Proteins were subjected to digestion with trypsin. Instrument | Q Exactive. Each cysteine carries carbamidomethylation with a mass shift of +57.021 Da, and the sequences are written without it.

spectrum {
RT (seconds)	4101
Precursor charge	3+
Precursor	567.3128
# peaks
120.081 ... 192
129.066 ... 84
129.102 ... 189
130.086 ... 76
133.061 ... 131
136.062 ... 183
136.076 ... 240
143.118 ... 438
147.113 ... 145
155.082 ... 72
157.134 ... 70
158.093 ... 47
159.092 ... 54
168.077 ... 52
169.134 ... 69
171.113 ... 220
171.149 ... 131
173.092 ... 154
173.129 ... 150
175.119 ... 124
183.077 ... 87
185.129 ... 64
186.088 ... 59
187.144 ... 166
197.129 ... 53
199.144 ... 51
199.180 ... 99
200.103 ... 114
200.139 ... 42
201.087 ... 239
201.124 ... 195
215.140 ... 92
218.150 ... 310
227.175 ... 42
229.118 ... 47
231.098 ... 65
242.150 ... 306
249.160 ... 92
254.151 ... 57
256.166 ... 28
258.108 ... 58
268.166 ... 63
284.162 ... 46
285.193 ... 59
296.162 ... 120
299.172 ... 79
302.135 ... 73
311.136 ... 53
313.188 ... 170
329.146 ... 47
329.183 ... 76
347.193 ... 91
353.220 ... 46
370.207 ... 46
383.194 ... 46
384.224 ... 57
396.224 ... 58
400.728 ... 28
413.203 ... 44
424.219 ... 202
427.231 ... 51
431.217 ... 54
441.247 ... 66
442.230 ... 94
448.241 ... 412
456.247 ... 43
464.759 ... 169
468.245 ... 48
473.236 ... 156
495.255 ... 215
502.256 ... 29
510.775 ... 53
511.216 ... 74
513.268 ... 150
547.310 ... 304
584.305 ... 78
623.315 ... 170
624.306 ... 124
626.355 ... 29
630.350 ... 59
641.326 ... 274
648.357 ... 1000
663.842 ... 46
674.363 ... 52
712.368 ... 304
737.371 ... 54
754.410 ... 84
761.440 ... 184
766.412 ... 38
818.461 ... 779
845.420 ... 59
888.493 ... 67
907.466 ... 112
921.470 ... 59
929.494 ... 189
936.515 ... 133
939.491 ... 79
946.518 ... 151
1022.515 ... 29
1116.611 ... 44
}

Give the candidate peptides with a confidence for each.
EALQAAGLQGITVTEAK, 0.99

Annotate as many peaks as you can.
- internal AG, 129.066
- y1-H2O, 129.102
- y1-NH3, 130.086
- internal GL-CO, 143.118
- y1, 147.113
- internal AL-CO, 157.134
- internal QG-CO, 158.093
- internal GL, 171.113
- a2, 173.092
- b2-H2O, 183.077
- internal AL, 185.129
- internal QG, 186.088
- internal IT-CO, 187.144
- internal IT-H2O, 197.129
- internal QA, 200.103
- y2-H2O, 200.139
- b2, 201.087
- y2-NH3, 201.124
- internal IT, 215.140
- y2, 218.150
- internal TE, 231.098
- internal LQ, 242.150
- b3-H2O, 296.162
- internal GLQ, 299.172
- internal TEA, 302.135
- internal ALQ, 313.188
- y3-H2O, 329.183
- y3, 347.193
- internal AGLQ, 370.207
- internal ALQA, 384.224
- y8-H2O^2+, 400.728
- b4-H2O, 424.219
- y4-NH3, 431.217
- b4, 442.230
- y4, 448.241
- y9-H2O^2+, 464.759
- b5-H2O, 495.255
- b5, 513.268
- y5, 547.310
- b6, 584.305
- b7-H2O, 623.315
- y6-H2O, 630.350
- b7, 641.326
- y6, 648.357
- b8, 754.410
- y7, 761.440
- y8, 818.461
- y9-NH3, 929.494
- b10, 939.491
- y9, 946.518

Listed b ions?
b2, b4, b5, b6, b7, b8 and b10.